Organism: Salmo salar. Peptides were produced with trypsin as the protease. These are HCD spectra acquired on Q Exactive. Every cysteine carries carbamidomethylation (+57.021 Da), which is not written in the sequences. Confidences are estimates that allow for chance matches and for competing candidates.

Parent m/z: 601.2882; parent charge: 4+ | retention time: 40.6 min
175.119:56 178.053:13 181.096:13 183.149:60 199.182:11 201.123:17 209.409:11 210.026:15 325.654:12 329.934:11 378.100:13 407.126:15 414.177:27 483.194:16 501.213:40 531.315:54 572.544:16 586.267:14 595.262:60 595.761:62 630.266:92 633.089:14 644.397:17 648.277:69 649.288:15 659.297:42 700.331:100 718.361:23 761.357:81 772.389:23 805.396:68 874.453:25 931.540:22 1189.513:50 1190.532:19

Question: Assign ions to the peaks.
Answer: 700.331: y11^2+, 630.266: b5-H2O, 761.357: b6, 648.277: b5, 805.396: y6, 595.761: y9^2+ 13C, 595.262: y9^2+, 175.119: y1, 1189.513: y9, 501.213: b4, 414.177: b3, 874.453: b7, 718.361: y5, 201.123: internal IS, 483.194: b4-H2O

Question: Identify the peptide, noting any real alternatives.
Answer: (+42.01)-AYHSFLLEPISCHSWNKDR
ID confidence: confident

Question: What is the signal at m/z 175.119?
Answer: The ion y1 accounts for m/z 175.119: the last residue (R), charge 1+.

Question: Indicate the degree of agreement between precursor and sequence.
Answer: Theory gives m/z 601.2891; the error is then -1.5 ppm.